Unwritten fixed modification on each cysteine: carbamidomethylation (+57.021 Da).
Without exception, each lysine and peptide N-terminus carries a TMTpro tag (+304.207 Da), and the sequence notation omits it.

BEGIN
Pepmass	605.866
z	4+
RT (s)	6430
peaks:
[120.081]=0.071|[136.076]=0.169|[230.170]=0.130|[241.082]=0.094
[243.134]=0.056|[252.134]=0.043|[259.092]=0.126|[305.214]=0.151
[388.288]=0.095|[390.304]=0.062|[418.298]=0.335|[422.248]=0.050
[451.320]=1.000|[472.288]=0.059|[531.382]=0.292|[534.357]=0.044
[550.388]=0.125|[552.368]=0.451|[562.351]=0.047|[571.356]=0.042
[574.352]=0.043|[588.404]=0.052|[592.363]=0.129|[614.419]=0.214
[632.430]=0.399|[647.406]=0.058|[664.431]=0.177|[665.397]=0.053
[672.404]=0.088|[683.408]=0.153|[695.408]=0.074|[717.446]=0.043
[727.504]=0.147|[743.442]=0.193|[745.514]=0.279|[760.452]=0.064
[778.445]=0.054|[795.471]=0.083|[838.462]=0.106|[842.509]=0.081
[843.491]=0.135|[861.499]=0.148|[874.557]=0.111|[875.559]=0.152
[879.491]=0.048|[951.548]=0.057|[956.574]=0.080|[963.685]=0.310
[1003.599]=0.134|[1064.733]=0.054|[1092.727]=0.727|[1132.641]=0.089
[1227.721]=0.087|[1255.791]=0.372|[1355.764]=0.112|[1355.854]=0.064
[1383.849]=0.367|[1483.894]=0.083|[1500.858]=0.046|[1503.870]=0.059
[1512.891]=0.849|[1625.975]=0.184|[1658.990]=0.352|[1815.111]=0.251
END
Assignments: [(451.320, "y1"), (550.388, "y2"), (664.431, "y3"), (795.471, "y4"), (418.298, "b1"), (531.382, "b2"), (963.685, "b3"), (1092.727, "b4"), (1255.791, "b5"), (1383.849, "b6"), (1512.891, "b7"), (1625.975, "b8"), (647.406, "y3-NH3"), (778.445, "y4-NH3"), (390.304, "a1"), (1064.733, "a4"), (1355.854, "a6"), (243.134, "internal EL"), (534.357, "internal KE-CO"), (562.351, "internal KE"), (136.076, "imm(Y)"), (305.214, "cleaved tag")]
Best match: LLKEYQELMNVK
Estimated probability: 99%
Theoretical neutral mass: 2419.4330 Da | Share of listed intensity explained: 52% | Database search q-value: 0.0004 | Observed mass: 2419.435 Da | Residues the ladder does not order: none

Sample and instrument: The analysed material came from Mus musculus. The sample: material: chondrocytes; extract: total protein (unenriched); fraction: 07. enzyme=trypsin. Data acquired on Orbitrap Fusion Lumos.